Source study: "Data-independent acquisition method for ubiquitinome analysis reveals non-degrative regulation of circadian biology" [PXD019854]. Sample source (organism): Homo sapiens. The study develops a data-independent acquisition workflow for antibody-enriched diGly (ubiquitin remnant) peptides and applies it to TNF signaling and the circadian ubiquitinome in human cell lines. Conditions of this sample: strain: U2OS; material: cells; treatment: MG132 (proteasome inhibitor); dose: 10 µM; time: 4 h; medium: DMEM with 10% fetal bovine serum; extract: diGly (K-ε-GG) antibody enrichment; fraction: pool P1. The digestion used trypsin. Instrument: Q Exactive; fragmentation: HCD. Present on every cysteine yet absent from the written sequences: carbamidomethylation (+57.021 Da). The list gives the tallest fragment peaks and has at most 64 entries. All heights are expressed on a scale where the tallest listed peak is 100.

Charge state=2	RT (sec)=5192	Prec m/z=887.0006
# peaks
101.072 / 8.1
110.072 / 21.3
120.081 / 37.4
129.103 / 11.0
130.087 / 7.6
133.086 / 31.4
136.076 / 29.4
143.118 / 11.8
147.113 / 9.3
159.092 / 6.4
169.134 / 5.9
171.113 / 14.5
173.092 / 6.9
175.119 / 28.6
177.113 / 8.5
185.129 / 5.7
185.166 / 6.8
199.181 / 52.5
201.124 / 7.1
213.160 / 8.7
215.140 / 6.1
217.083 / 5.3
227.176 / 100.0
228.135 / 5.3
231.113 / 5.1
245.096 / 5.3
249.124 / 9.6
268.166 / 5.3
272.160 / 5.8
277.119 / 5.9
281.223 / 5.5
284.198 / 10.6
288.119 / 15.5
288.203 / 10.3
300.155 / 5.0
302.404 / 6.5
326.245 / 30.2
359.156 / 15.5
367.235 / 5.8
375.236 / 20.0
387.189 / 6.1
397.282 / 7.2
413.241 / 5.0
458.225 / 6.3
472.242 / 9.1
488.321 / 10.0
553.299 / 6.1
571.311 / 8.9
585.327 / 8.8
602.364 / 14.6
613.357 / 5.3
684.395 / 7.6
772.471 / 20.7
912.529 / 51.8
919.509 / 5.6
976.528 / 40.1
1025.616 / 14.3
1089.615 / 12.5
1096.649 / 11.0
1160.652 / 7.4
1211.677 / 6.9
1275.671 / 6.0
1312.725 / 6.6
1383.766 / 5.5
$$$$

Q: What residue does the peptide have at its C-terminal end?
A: The residue is arginine (R).

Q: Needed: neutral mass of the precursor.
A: Evaluating 2 × (m/z − 1.00728) gives 1771.987 Da.

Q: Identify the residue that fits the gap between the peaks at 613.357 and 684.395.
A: Difference 71.038, in line with alanine (A) (residue mass 71.037).

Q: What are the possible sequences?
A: ILVATDAIGM[+15.9949]GLNLSIR
Confidence in the match: high, 99%

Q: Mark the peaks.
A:
m/z 175.119: y1
m/z 288.203: y2
m/z 375.236: y3
m/z 488.321: y4
m/z 602.364: y5
m/z 772.471: y7
m/z 919.509: y8
m/z 976.528: y9
m/z 1089.615: y10
m/z 1160.652: y11
m/z 1275.671: y12
m/z 227.176: b2
m/z 326.245: b3
m/z 397.282: b4
m/z 613.357: b6
m/z 684.395: b7
m/z 912.529: y9-64
m/z 1025.616: y10-64
m/z 1096.649: y11-64
m/z 1211.677: y12-64
m/z 1312.725: y13-64
m/z 1383.766: y14-64
m/z 199.181: a2
m/z 143.118: internal VA-28
m/z 171.113: internal VA
m/z 173.092: internal AT
m/z 185.129: internal AI
m/z 185.166: internal LV-28
m/z 201.124: internal LS
m/z 213.160: internal LV
m/z 217.083: internal TD
m/z 228.135: internal LN
m/z 272.160: internal VAT
m/z 284.198: internal LVA
m/z 288.119: internal ATD
m/z 300.155: internal DAI
m/z 359.156: internal ATDA
m/z 387.189: internal VATD

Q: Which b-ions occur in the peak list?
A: b2, b3, b4, b6 and b7.

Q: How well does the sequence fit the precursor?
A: The computed m/z is 887.0006; the error is therefore 0.0 ppm.